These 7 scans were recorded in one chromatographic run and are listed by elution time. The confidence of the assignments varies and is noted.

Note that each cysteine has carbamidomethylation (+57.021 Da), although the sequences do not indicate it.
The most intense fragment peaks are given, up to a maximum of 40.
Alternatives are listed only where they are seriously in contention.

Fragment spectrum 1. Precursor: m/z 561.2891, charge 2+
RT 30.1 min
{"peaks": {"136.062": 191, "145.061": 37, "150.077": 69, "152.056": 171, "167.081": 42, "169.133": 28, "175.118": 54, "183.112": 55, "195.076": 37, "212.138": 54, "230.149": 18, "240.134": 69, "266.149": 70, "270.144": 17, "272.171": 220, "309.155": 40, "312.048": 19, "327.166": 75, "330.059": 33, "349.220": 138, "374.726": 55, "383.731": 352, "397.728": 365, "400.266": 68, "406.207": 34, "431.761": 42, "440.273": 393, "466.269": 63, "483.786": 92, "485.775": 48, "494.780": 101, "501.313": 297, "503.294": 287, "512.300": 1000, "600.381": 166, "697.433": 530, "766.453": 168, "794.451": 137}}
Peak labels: {"b2": 145.061, "y1": 175.118, "a3": 230.149, "b3-H2O": 240.134, "y2": 272.171, "b4-H3PO4": 327.166, "y6 2+": 349.220, "y7-H3PO4 2+": 383.731, "y3": 400.266, "y8-H3PO4 2+": 440.273, "y9-H3PO4 2+": 483.786, "y4": 501.313, "precursor-H3PO4 2+": 512.300, "y5": 600.381, "y6": 697.433, "y7-H3PO4": 766.453}
Possible peptides:
* GSLS[Phospho]PVTKPR, almost certain

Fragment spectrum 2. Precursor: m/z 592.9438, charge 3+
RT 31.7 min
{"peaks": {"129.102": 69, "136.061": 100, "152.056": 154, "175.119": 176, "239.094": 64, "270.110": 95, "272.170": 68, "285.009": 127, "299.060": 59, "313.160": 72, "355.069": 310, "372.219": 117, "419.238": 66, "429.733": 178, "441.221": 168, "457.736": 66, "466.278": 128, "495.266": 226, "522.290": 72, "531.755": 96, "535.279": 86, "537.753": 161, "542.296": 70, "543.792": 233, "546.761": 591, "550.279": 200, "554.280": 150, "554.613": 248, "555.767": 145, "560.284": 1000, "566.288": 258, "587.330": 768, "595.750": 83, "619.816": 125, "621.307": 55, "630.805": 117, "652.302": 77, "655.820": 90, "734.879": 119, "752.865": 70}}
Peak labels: {"y1": 175.119, "b3-H3PO4": 313.160, "y3": 419.238, "y7 2+": 429.733, "b4-H3PO4": 441.221, "b10-H3PO4 2+": 546.761, "precursor-H3PO4 3+": 560.284, "y5": 587.330, "b10 2+": 595.750, "y11 2+": 619.816, "b12-H3PO4 2+": 630.805, "int(PPADRD)": 652.302, "b14-H3PO4 2+": 752.865}
Possible peptides:
* RSS[Phospho]QPPADRDPAPFR, about even
* RS[Phospho]SQPPADRDPAPFR, about even

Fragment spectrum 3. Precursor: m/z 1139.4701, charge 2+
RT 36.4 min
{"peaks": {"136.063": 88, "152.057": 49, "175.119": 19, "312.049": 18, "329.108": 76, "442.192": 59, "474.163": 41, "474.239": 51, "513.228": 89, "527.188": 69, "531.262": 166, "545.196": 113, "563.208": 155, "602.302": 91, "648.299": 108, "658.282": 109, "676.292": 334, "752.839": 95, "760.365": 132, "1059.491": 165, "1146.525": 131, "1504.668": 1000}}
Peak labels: {"y1": 175.119, "y6": 474.239, "y7": 531.262, "b6-H3PO4": 563.208, "y8": 602.302, "b7-H3PO4": 676.292, "y19 2+": 752.839, "y10": 760.365, "y14": 1059.491, "y15": 1146.525, "y19": 1504.668}
Possible peptides:
* AYSGS[Phospho]DLPSSSSGGANGTAGGGGGAR, about even
* AYS[Phospho]GSDLPSSSSGGANGTAGGGGGAR, about even

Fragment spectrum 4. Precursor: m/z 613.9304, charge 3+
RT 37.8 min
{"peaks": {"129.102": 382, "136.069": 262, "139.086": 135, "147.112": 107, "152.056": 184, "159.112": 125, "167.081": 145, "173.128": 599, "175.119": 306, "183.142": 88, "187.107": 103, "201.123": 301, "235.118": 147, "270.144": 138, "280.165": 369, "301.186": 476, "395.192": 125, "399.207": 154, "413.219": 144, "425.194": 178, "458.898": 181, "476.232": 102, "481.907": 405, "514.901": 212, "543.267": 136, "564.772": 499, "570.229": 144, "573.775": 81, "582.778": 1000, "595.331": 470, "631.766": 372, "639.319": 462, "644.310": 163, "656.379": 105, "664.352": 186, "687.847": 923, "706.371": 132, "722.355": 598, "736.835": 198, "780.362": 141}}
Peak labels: {"int(VS-CO)": 159.112, "a2": 173.128, "y1": 175.119, "int(VS)": 187.107, "b2": 201.123, "b3-H3PO4": 270.144, "y3": 399.207, "y11-H3PO4 2+": 582.778, "y5": 595.331, "y11 2+": 631.766, "y12-H3PO4 2+": 639.319, "y6-H3PO4": 664.352, "y13-H3PO4 2+": 687.847, "y13 2+": 736.835}
Possible peptides:
* SLS[Phospho]PLGGRDDS[Phospho]PVSHR, highly likely
* S[Phospho]LSPLGGRDDS[Phospho]PVSHR, less likely

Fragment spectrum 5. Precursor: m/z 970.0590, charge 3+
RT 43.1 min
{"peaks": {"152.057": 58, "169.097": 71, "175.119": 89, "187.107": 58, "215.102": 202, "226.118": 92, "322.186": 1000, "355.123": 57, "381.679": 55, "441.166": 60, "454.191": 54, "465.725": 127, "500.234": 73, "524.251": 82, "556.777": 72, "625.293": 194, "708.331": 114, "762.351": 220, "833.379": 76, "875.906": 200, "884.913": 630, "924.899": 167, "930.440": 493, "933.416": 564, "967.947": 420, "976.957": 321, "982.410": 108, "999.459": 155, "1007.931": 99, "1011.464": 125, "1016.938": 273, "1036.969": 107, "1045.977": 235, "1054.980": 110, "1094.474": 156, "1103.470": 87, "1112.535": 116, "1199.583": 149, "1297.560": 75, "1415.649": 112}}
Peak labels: {"int(PA)": 169.097, "y1": 175.119, "a2": 187.107, "b2": 215.102, "int(PQ)": 226.118, "y2": 322.186, "y6 2+": 381.679, "y8 2+": 465.725, "y9-H3PO4 2+": 500.234, "y4": 524.251, "y10-H3PO4 2+": 556.777, "y5": 625.293, "y13-H3PO4 2+": 708.331, "y6": 762.351, "y7": 833.379, "y16-H3PO4 2+": 884.913, "y16-H2O 2+": 924.899, "y8": 930.440, "y18-H3PO4 2+": 976.957, "y9-H3PO4": 999.459, "y18-H2O 2+": 1016.938, "y10-H3PO4": 1112.535, "y11-H3PO4": 1199.583, "y11": 1297.560, "y13-H3PO4": 1415.649}
Possible peptides:
* VDSSTNSS[Phospho]PSPQQSESLS[Phospho]PAHTSDFR, less likely
* VDSSTNSSPS[Phospho]PQQSESLS[Phospho]PAHTSDFR, less likely
* VDSS[Phospho]TNSSPSPQQSESLS[Phospho]PAHTSDFR, less likely
* VDSSTNS[Phospho]SPSPQQSESLS[Phospho]PAHTSDFR, less likely

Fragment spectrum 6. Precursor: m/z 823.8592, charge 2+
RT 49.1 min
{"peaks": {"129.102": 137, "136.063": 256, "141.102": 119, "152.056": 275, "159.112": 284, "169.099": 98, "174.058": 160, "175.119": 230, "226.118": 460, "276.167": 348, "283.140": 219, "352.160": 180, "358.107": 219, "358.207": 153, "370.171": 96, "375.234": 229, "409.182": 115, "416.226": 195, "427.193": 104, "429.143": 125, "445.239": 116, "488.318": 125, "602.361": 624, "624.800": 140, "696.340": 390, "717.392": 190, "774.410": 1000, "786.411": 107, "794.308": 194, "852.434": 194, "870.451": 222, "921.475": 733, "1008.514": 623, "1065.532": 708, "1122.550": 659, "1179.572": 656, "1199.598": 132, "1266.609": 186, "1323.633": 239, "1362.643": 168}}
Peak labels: {"b2-H3PO4": 169.099, "y1": 175.119, "b3-H3PO4": 226.118, "y2": 276.167, "b4-H3PO4": 283.140, "y3-NH3": 358.207, "b5-H3PO4": 370.171, "y3": 375.234, "b6-H3PO4": 427.193, "y4": 488.318, "y5": 602.361, "y13-H2O 2+": 624.800, "y6": 717.392, "y7": 774.410, "y8": 921.475, "y9": 1008.514, "y10": 1065.532, "y11": 1122.550, "y12": 1179.572, "y13": 1266.609, "y14": 1323.633, "y15-H2O": 1362.643}
Possible peptides:
* S[Phospho]VGGSGGGSFGDNLVTR, almost certain

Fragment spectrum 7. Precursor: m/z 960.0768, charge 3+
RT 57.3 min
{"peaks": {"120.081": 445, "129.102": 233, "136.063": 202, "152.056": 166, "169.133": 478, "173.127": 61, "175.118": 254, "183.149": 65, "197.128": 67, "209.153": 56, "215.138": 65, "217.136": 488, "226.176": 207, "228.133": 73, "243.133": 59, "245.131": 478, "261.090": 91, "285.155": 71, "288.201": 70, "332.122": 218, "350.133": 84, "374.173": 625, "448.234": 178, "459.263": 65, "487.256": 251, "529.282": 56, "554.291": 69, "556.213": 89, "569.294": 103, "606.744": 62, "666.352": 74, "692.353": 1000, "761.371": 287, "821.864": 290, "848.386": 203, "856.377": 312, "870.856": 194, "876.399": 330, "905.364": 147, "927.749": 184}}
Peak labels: {"immonium F": 120.081, "y1": 175.118, "int(EL-CO)": 215.138, "a2": 217.136, "int(LN)": 228.133, "int(EL)": 243.133, "b2": 245.131, "int(ME)": 261.090, "y2": 288.201, "b3": 374.173, "y3": 448.234, "a4": 459.263, "b4": 487.256, "b10-H3PO4 2+": 569.294, "y9 2+": 606.744, "y5": 692.353, "y6-H3PO4": 761.371, "y14-H3PO4 2+": 821.864, "y14 2+": 870.856, "y7-H3PO4": 876.399, "y15-H3PO4 2+": 905.364}
Possible peptides:
* LMELLNEKS[Phospho]PSSQETHDS[Phospho]PFCLR, almost certain

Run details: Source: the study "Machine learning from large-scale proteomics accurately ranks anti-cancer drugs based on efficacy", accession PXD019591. The sample was obtained from Homo sapiens. Recorded for this sample: material: cancer cell line. Peptides were produced with trypsin as the protease. What were the spectra measured on? Q Exactive Plus.